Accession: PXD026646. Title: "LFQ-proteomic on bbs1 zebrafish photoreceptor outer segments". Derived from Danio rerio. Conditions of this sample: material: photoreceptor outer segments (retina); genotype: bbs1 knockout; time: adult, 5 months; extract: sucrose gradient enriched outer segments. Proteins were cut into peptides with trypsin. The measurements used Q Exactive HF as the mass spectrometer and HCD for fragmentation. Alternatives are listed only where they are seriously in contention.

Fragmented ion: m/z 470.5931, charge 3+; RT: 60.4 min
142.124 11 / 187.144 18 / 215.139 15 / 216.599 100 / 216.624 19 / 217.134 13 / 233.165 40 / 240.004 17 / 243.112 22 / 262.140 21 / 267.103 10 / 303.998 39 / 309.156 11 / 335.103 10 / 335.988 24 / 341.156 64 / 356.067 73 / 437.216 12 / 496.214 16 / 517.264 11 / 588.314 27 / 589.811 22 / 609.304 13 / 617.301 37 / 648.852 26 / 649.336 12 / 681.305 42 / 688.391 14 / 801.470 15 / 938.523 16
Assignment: LTQEHLEALLDK, probability 0.99
Monoisotopic mass: 1408.7562 Da
Precursor mass error: +0.9 ppm
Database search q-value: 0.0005
From protein: non-specific serine/threonine protein kinase (braf, Q1LYG2)
Residues: 66-77
Observed mass: 1408.757 Da
Order not fixed by the main ion series: Q3-E4, E7-L10, D11-K12
Peak identities: a2 = 187.144; b2 = 215.139; y2 = 262.140; int(TQEH) = 496.214; y10-NH3^2 = 589.811; b5 = 609.304; y11^2 = 648.852; y6 = 688.391; y7 = 801.470; y8 = 938.523